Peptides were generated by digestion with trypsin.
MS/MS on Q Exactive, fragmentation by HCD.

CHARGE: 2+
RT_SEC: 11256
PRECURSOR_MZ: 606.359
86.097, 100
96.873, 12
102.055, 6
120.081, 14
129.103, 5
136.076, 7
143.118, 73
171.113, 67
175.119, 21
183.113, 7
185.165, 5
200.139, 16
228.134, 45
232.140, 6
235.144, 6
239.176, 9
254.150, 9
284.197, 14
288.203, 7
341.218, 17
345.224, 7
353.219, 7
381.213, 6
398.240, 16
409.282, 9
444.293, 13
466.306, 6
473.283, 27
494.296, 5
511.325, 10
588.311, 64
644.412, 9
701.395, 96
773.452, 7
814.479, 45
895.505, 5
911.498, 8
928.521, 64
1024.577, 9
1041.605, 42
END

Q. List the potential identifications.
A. AVLNLLDNALR
Confidence: 99%

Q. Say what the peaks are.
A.
mz,ion
86.097,immonium L/I
143.118,a2
171.113,b2
175.119,y1
200.139,internal LN-CO
228.134,internal LN
284.197,b3
288.203,y2
341.218,internal LNL
381.213,b4-NH3
398.240,b4
473.283,y4
494.296,b5-NH3
511.325,b5
588.311,y5
701.395,y6
814.479,y7
911.498,y8-NH3
928.521,y8
1024.577,y9-NH3
1041.605,y9

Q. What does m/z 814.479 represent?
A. The ion at m/z 814.479 is y7, corresponding to the last 7 residues (LLDNALR), charge 1+.

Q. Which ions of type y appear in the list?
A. y1, y2, y4, y5, y6, y7, y8 and y9.